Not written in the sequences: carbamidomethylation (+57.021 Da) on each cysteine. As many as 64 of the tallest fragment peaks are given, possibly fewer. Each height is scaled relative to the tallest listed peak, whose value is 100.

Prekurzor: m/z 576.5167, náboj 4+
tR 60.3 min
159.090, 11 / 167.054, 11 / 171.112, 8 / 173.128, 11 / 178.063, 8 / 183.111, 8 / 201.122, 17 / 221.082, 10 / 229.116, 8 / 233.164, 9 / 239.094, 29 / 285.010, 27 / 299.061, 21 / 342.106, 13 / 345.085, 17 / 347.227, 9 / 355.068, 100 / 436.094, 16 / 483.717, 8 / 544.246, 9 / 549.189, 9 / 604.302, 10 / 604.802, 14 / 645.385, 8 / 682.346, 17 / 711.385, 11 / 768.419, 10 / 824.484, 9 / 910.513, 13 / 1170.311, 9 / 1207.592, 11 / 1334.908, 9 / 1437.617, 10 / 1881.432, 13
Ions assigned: y(3) 347.227; y(6) 645.385; y(8) 910.513; y(10) 1207.592; y(10)++ 604.302; y(12)++ 682.346; b(2) 229.116; a(2) 201.122; DCC internal 436.094; y(10)++ 13C 604.802
Proposed sequence: IDCCMFIGVHCHQANLSLK 90%
Formula: C97H155N29O28S4 | Error: -4.4 ppm | Species: Nitrospira moscoviensis | Precursor neutral mass: 2302.038 Da

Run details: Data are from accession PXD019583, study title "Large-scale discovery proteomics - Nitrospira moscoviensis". In terms of species, the sample is from Nitrospira moscoviensis. Sample details: run type: fraction series; strain: M-1; genome: NZ_CP011801.1; material: cells; medium: NOB mineral salts medium with nitrite; setting: membrane bioreactor, steady state; extract: soluble protein fraction, high pH reversed-phase fractionated; fraction: high pH fraction 7. The sample was digested using trypsin. Instrument for these spectra: Q Exactive.